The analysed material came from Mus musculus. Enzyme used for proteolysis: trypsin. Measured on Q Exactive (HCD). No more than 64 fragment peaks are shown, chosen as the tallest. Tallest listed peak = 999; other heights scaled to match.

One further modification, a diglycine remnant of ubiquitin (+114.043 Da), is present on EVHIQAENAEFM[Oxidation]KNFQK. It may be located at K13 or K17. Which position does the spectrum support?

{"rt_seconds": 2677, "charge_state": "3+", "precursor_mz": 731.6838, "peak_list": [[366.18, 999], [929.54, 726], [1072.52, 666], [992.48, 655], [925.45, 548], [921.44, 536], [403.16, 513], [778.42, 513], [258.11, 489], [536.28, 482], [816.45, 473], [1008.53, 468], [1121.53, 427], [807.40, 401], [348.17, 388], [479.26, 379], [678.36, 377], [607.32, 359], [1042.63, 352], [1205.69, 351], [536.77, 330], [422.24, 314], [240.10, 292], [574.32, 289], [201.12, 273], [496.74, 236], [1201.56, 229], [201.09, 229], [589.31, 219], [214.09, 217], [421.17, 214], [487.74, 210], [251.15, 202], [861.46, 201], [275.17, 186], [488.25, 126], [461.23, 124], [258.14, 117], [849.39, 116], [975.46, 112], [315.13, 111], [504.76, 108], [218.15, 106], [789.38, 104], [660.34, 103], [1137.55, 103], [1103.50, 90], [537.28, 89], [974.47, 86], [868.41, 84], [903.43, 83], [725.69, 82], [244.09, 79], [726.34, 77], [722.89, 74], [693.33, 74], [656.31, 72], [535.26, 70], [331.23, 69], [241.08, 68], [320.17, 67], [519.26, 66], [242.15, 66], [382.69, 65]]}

A modification at K13 accounts for y2 at 275.17 and y3 at 422.24, whereas one at K17 does not. Site assignment: K13 (EVHIQAENAEFM[Oxidation]K[GG]NFQK).

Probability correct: 0.99
Fragment ions: 201.09 = internal-AE | 201.12 = a2 | 242.15 = internal-IQ | 244.09 = internal-EN | 251.15 = internal-HI | 258.14 = y2-NH3 | 275.17 = y2 | 315.13 = internal-AEN | 348.17 = b3-H2O | 366.18 = b3 | 422.24 = y3 | 461.23 = b8^2+ | 479.26 = b4 | 487.74 = b9-H2O^2+ | 496.74 = b9^2+ | 504.76 = y7-CH4SO^2+ | 519.26 = y4-NH3 | 536.28 = y4 | 536.77 = y7^2+ | 589.31 = b5-H2O | 607.32 = b5 | 660.34 = b6-H2O | 678.36 = b6 | 725.69 = parent-H2O^3+ | 778.42 = y5 | 789.38 = b7-H2O | 807.40 = b7 | 849.39 = y13-NH3^2+ | 861.46 = y6-CH4SO | 903.43 = b8-H2O | 921.44 = b8 | 925.45 = y6 | 974.47 = b9-H2O | 975.46 = b9-NH3 | 992.48 = b9 | 1008.53 = y7-CH4SO | 1072.52 = y7 | 1103.50 = b10-H2O | 1121.53 = b10 | 1201.56 = y8